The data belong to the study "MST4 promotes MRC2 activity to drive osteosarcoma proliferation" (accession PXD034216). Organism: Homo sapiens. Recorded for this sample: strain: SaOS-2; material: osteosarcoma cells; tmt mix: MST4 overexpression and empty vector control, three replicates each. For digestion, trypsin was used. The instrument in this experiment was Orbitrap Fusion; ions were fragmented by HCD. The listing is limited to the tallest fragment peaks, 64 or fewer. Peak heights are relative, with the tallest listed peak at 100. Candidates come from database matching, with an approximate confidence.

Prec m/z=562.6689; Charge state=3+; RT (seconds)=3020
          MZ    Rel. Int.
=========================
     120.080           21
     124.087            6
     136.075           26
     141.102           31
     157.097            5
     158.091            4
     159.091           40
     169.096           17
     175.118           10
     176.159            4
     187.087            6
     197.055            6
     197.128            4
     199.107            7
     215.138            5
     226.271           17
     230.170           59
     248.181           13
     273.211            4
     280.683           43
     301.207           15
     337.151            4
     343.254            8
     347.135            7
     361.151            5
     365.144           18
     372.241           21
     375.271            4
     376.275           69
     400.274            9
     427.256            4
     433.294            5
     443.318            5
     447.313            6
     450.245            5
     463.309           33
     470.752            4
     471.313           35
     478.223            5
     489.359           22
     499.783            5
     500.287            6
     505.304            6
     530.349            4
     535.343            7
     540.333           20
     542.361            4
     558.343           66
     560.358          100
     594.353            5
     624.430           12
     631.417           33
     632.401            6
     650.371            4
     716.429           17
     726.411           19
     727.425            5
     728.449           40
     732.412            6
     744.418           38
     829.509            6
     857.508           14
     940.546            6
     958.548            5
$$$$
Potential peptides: {"(+229.16)-AAVSWLTPAPSK(+229.16)": 0.99}
Modifications: a TMT 6/10/11-plex tag on the N-terminus and a TMT 6/10/11-plex tag on K12
Formula: C73[13C]8H130N16[15N]2O20
Calculated mass: 1684.9918 Da
Bond coverage: 10 of 11
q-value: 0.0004
Precursor neutral mass: 1684.985 Da
Stretches of unproven order: P8-A9
Peak identities: 560.358 [y3], 376.275 [y1], 558.343 [b4], 230.170 [tag ion], 280.683 [y3(2+)], 728.449 [y5], 159.091 [imm. W], 744.418 [b5], 471.313 [b3], 463.309 [y2], 141.102 [int. PA-28], 372.241 [b2], 540.333 [b4-18], 726.411 [b5-18], 716.429 [a5], 169.096 [int. PA], 301.207 [b1], 857.508 [b6], 199.107 [int. TP], 940.546 [b7-18], 829.509 [a6], 958.548 [b7], 443.318 [a3], 215.138 [int. LT], 530.349 [a4], 273.211 [a1], 197.128 [int. LT-18]